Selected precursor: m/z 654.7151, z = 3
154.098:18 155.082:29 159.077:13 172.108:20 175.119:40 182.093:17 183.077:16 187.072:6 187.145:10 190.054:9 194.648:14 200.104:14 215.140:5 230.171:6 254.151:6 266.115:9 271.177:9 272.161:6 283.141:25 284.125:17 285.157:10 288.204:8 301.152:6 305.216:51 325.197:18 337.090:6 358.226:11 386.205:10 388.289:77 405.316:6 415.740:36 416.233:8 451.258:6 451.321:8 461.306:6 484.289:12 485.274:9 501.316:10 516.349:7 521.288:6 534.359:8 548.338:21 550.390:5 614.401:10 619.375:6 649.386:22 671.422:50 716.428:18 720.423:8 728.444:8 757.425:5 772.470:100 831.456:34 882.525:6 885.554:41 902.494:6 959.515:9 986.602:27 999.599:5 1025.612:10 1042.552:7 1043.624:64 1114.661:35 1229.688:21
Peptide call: QATK(tmtpro)DAGTITGLNVLR [high]
Theoretical neutral mass: 1961.1230 Da
Backbone bonds with an ion: 13 of 15
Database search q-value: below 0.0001
Measured neutral mass: 1961.123 Da
Assigned peaks: 159.08 [int GT]; 172.11 [a2+]; 175.12 [y1+]; 182.09 [b2-H2O+]; 183.08 [b2-NH3+]; 187.07 [int DA]; 187.15 [int TI-CO]; 200.10 [b2+]; 215.14 [int TI]; 254.15 [int GTI-H2O]; 271.18 [y2-NH3+]; 272.16 [int GTI]; 283.14 [b3-H2O+]; 284.13 [b3-NH3+]; 285.16 [int GLN]; 288.20 [y2+]; 301.15 [b3+]; 305.22 [tag ion]; 358.23 [b4-H2O++]; 386.21 [int TGLN]; 415.74 [b5-H2O++]; 416.23 [b5-NH3++]; 451.26 [b6-H2O++]; 484.29 [y4-NH3+]; 501.32 [y4+]; 516.35 [int TK(tmtpro)-H2O]; 534.36 [int TK(tmtpro)]; 548.34 [int K(tmtpro)D]; 614.40 [y5+]; 619.38 [int K(tmtpro)DA]; 649.39 [int TK(tmtpro)D]; 671.42 [y6+]; 716.43 [b4-NH3+]; 720.42 [int ATK(tmtpro)D]; 772.47 [y7+]; 831.46 [b5-NH3+]; 885.55 [y8+]; 902.49 [b6-NH3+]; 959.52 [b7-NH3+]; 986.60 [y9+]; 1025.61 [y10-H2O+]; 1043.62 [y10+]; 1114.66 [y11+]; 1229.69 [y12+]

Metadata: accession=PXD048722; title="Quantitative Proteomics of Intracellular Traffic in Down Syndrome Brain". Sample source (organism): Mus musculus. The sample: strain: Ts65Dn x B6C3F1 offspring; material: cerebral cortex synaptic fraction; extract: Triton-insoluble synaptic fraction. The digesting enzyme was trypsin. The experiment used Orbitrap Fusion as its mass spectrometer.